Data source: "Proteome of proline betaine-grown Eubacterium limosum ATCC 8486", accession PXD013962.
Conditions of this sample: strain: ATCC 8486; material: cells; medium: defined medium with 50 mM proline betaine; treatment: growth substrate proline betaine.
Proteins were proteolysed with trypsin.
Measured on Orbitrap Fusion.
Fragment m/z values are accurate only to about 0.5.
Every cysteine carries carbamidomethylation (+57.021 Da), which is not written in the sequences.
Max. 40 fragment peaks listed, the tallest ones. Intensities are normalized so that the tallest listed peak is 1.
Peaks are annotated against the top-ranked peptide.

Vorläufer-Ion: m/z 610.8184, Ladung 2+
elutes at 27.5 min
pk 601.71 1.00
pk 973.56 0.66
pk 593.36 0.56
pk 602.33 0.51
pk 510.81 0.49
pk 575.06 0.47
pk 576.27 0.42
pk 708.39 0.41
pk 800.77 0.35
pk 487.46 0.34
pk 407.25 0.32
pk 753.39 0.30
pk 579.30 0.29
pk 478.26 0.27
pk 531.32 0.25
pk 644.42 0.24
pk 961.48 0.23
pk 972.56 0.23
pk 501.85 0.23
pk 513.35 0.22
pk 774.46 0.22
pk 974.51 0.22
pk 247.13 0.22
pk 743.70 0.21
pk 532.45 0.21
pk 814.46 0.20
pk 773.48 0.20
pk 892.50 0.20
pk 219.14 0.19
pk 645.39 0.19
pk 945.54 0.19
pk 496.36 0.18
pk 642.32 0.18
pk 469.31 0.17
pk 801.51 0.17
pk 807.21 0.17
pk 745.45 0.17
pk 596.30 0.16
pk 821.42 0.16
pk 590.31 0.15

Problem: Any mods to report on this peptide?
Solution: No modification to report.

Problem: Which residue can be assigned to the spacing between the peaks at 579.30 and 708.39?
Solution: They sit 129.09 apart, and that matches glutamate (E) (residue mass 129.04).

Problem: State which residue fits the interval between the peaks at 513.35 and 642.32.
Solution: The match is glutamate (E): gap 128.97, residue mass 129.04.

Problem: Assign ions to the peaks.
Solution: 407.25 is y3, 478.26 is y4, 496.36 is b5-NH3, 510.81 is y9 2+, 513.35 is b5, 579.30 is y5, 601.71 is prec-H2O 2+, 642.32 is b6, 708.39 is y6, 814.46 is b8, 821.42 is y7, 892.50 is y8, 945.54 is b9

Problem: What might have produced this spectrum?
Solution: SIQALETAMTR (near certain, 99%)